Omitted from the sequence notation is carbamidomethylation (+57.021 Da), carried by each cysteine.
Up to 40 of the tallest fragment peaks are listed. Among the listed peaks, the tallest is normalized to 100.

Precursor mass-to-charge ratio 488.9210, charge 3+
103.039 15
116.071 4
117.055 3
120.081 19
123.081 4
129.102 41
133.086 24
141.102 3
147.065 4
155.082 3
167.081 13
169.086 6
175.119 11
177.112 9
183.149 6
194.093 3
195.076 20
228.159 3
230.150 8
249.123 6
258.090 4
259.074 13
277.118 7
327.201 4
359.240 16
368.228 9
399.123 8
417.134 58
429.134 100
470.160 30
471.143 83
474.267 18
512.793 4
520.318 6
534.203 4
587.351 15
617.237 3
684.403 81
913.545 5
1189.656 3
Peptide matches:
1. QM[+15.9949]FETKPLDALR [0.99]
Modifications: oxidation on M2; Chemical formula: C64H105N17O20S; Calculated monoisotopic mass: 1463.7443 Da; Error: -2.1 ppm; Cleavages seen: 7 of 11; Protein: Xin actin-binding repeat-containing protein 1 (Xirp1, O70373); Measured neutral mass: 1463.741 Da; Order taken from the database: Q1-M2, F3-E4, T5-K6, A10-L11
Assigned peaks: y6 684.403, F immonium 120.081, y4 474.267, y3 359.240, y5 587.351, b2-NH3 259.074, y1 175.119, y8 913.545, b4-H2O 534.203, y9-H2O^2 512.793, b2-H2O 258.090, int. TKP 327.201, y10 1189.656

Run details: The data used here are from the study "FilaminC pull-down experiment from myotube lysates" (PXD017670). Species in the dataset: Homo sapiens and Mus musculus. C2 myotube lysate incubated with Ni-NTA beads carrying His-tagged FLNc d1-3 or d18-21; elution in Laemmli buffer, SDS-PAGE, one band per lane, in-gel tryptic digest; nano-LC (µPAC C18, 1 h gradient) on Q Exactive Plus, HCD. Recorded for this sample: strain: C2 myotubes; material: myotube lysate pull-down eluate (gel band). Proteins were digested with trypsin. These are deconvoluted peaks, so an ion of higher charge, the precursor included, can appear at its 1+ m/z.